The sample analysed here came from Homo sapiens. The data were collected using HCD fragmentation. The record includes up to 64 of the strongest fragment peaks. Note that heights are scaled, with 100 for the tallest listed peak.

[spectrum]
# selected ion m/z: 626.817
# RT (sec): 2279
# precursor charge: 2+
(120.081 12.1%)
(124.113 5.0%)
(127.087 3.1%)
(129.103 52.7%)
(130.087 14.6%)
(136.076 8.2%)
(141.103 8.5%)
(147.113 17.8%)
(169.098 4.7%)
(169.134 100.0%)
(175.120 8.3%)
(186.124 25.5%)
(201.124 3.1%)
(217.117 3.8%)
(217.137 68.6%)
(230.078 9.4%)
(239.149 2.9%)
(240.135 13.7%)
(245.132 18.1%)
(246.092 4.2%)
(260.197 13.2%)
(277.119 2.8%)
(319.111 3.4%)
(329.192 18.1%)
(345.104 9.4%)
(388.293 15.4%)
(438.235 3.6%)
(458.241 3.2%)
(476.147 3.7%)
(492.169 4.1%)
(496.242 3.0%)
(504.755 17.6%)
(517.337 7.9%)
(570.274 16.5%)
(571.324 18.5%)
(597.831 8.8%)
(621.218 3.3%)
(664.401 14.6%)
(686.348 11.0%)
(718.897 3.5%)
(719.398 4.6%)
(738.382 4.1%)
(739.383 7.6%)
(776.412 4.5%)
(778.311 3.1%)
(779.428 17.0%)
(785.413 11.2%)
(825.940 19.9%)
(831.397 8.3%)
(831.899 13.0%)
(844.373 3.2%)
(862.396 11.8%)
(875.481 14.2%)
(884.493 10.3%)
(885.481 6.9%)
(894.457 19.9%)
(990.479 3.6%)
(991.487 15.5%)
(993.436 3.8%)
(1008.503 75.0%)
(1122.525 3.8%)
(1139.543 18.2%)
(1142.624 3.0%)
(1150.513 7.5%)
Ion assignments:
147.113	y1
260.197	y2
388.293	y3
517.337	y4
664.401	y5
779.428	y6
894.457	y7
1008.503	y8
504.755	y8 2+
1139.543	y9
570.274	y9 2+
245.132	b2
993.436	b8
129.103	y1-H2O
130.087	y1-NH3
496.242	y8-NH3 2+
1122.525	y9-NH3
217.137	a2
230.078	int. ND
246.092	int. MN
277.119	int. FE
345.104	int. NDD
476.147	int. MNDD
120.081	imm F
Suggested sequence: LMNDDFEKIK (confidence 99%)
Elemental formula: C55H89N13O18S | Matched intensity: 51% | Protein's organism: Homo sapiens